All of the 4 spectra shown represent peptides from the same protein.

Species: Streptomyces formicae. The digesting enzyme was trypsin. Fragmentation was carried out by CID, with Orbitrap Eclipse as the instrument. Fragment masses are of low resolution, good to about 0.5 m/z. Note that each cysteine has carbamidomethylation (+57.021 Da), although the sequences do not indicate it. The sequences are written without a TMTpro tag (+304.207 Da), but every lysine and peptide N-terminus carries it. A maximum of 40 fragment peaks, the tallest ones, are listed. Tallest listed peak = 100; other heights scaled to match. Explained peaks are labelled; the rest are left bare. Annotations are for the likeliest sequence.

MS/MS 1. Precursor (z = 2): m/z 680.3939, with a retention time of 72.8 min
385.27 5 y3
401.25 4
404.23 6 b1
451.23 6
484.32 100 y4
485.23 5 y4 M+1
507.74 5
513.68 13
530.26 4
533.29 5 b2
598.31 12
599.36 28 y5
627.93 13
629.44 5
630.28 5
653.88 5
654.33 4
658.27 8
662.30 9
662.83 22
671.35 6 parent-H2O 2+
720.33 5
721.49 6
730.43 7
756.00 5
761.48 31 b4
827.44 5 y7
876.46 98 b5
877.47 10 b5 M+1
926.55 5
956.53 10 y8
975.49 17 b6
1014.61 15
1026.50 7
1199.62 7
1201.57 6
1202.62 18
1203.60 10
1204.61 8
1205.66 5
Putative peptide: VELDDVPLR 99%

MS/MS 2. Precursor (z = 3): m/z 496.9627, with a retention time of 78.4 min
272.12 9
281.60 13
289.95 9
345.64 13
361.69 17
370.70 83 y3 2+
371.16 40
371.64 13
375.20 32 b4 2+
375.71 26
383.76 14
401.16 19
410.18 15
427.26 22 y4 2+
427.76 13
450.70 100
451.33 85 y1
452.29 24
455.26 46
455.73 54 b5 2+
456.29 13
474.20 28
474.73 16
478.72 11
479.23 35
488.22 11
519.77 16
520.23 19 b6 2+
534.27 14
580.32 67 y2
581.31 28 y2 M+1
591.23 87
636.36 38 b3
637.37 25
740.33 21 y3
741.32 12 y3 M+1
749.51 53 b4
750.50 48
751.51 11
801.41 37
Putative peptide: FLAICEK 99%

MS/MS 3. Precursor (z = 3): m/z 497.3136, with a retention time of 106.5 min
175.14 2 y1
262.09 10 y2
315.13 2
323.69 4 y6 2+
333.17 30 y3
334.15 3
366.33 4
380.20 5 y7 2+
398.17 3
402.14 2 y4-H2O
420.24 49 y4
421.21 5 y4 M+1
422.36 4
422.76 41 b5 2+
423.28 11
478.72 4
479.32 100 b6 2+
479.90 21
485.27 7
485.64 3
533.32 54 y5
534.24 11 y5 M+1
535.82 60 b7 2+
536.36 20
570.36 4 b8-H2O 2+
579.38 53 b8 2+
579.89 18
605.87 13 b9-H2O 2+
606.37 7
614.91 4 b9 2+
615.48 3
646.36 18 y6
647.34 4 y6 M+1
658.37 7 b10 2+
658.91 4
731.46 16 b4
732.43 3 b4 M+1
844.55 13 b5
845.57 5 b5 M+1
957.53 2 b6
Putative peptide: LLAEILISASR 99%

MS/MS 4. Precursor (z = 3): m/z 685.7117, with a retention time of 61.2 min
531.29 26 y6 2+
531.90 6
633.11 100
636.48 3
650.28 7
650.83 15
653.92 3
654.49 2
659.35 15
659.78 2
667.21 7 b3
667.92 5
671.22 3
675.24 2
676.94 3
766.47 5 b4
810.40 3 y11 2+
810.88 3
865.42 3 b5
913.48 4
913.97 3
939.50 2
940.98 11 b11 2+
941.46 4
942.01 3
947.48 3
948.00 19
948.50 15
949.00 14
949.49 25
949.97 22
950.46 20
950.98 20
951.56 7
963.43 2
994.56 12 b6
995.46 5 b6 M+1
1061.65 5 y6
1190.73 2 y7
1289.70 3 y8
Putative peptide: MCAVVEPEKVER 99%

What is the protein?
Phosphoribosylformylglycinamidine synthase subunit PurL (purL, A0A291QBA2).

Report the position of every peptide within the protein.
VELDDVPLR (301-309), MCAVVEPEKVER (327-338), FLAICEK (339-345), LLAEILISASR (627-637).

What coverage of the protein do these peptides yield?
They account for 39 of the protein's 749 residues (5%).